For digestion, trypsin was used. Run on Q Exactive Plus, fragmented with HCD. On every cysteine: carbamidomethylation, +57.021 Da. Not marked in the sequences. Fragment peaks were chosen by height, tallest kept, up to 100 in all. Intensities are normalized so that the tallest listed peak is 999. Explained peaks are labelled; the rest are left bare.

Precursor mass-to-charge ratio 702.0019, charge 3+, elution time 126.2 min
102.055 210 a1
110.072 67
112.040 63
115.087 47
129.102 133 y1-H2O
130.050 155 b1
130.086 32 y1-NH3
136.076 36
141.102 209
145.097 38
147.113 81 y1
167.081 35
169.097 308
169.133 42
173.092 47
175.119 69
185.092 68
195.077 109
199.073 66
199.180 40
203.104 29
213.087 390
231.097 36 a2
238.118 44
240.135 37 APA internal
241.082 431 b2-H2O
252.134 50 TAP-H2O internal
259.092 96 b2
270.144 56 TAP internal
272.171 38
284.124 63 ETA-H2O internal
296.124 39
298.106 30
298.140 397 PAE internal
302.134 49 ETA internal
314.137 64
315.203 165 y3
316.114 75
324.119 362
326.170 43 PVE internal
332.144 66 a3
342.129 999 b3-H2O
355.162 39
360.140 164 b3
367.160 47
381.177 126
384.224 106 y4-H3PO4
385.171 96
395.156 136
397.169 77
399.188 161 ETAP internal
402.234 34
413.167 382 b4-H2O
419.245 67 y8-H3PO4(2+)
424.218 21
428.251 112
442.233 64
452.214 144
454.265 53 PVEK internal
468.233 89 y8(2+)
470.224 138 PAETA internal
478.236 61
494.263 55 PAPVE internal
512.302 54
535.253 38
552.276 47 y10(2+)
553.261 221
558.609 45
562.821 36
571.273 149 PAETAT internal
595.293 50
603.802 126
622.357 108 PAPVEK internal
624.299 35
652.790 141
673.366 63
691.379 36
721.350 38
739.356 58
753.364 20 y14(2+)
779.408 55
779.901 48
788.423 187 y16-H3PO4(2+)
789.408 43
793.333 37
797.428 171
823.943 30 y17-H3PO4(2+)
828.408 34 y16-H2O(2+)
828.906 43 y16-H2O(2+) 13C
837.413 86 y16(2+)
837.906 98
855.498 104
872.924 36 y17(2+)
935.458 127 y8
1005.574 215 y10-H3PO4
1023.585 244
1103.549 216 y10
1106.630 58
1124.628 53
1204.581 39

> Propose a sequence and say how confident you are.
[Acetyl]-SETAPAETATPAPVEKS[Phospho]PAK [90%]; else [Acetyl]-SETAPAET[Phospho]ATPAPVEKSPAK [5%]

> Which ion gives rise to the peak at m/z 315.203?
The peak at m/z 315.203 is y3: the last 3 residues (PAK), charge 1+.

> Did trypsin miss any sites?
Missed cleavage count: 1; located after K16.

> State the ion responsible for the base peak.
m/z 342.129 is identified as b3-H2O, representing the first 3 residues (SET), charge 1+ after loss of water.

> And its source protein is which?
Histone H1.5 (H1-5, P16401), residues 2 to 21.